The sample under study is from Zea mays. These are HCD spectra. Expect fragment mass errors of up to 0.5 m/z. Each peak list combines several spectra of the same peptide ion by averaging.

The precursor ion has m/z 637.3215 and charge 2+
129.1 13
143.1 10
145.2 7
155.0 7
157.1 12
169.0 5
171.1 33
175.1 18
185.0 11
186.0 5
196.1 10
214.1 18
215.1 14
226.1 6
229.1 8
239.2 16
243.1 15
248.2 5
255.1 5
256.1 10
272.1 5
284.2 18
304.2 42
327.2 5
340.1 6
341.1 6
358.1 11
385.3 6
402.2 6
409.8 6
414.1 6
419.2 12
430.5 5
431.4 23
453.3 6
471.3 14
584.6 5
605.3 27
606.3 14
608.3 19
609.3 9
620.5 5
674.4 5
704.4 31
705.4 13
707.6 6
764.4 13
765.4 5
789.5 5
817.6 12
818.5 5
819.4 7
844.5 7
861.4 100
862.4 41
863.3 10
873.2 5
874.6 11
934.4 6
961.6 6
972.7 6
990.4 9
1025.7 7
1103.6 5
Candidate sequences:
  VALEPGVSC[Carbamidomethyl]WR: high, 99%
Elemental formula: C56H88N16O16S; Calculated mass: 1272.6285 Da; Share of listed intensity explained: 41%
Assigned peaks: 143.1 a2 | 157.1 y1-H2O | 171.1 b2 | 175.1 y1 | 256.1 a3 | 284.2 b3 | 385.3 a4 | 431.4 y7 2+ | 608.3 y4 | 609.3 y4 iso1 | 764.4 y6 | 765.4 y6 iso1 | 861.4 y7 | 862.4 y7 iso1 | 990.4 y8 | 1103.6 y9